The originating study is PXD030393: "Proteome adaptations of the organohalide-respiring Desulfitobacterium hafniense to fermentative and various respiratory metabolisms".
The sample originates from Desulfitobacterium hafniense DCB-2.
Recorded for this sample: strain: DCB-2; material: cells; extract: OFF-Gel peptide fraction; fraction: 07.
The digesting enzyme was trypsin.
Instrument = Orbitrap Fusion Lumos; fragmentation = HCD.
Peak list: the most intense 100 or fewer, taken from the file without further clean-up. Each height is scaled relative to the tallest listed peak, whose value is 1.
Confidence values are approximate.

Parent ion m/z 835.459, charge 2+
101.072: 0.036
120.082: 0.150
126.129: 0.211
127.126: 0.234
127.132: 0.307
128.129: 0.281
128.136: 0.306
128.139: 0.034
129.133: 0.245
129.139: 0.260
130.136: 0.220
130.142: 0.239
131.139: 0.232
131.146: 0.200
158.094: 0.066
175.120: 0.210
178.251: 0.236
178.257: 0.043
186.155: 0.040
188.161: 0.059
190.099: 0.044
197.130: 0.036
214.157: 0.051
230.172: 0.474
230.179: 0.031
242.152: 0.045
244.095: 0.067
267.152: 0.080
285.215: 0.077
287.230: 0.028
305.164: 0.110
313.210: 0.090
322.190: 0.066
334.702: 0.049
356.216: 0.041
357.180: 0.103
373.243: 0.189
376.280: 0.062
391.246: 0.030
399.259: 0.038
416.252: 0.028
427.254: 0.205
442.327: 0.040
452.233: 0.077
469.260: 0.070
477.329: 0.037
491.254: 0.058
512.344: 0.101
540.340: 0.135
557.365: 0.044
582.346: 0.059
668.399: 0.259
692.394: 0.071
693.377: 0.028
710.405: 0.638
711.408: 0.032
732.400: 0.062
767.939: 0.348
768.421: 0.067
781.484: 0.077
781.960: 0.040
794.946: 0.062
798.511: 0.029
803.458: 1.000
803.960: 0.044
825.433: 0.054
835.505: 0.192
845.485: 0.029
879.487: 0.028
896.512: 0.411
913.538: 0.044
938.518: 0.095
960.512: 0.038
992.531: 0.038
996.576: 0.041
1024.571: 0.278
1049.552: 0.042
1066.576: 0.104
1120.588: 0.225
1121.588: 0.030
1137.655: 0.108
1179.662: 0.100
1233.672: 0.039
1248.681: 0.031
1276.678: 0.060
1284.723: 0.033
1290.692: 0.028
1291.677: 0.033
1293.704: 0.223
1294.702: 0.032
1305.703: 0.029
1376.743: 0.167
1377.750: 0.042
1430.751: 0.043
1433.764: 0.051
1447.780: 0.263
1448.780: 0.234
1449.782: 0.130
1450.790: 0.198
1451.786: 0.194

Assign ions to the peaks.
175.12 y1, 322.19 y2, 469.26 y3, 582.35 y4, 710.41 y5, 825.43 y6, 938.52 y7, 1066.58 y8, 1179.66 y9, 1293.70 y10, 491.25 b2, 732.40 b4, 845.49 b5, 960.51 b6, 158.09 y1-NH3, 305.16 y2-NH3, 452.23 y3-NH3, 693.38 y5-NH3, 1049.55 y8-NH3, 1276.68 y10-NH3, 427.25 b2-CH4SO, 540.34 b3-CH4SO, 668.40 b4-CH4SO, 781.48 b5-CH4SO, 896.51 b6-CH4SO, 1024.57 b7-CH4SO, 1137.66 b8-CH4SO, 1284.72 b9-CH4SO, 803.46 precursor-CH4SO²⁺, 357.18 int QLD, 101.07 imm(Q), 120.08 imm(F), 230.17 tag ion, 126.13 reporter, 127.13 reporter, 127.13 reporter, 128.13 reporter, 128.14 reporter, 128.14 reporter, 129.13 reporter, 129.14 reporter, 130.14 reporter, 130.14 reporter, 131.14 reporter, 131.15 reporter, 711.41 y5 isotope, 803.96 precursor-CH4SO²⁺ isotope, 1294.70 y10 isotope

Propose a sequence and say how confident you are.
[+229.1629]-M[+15.9949]NLQLDQIFFR
Confidence: 0.99

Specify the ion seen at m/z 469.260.
The peak at m/z 469.260 belongs to y3, i.e. the last 3 residues (FFR), charge 1+.

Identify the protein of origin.
Geranylgeranyl pyrophosphate synthase-like protein (Dhaf_0098, B8FY62), residues 1 to 11.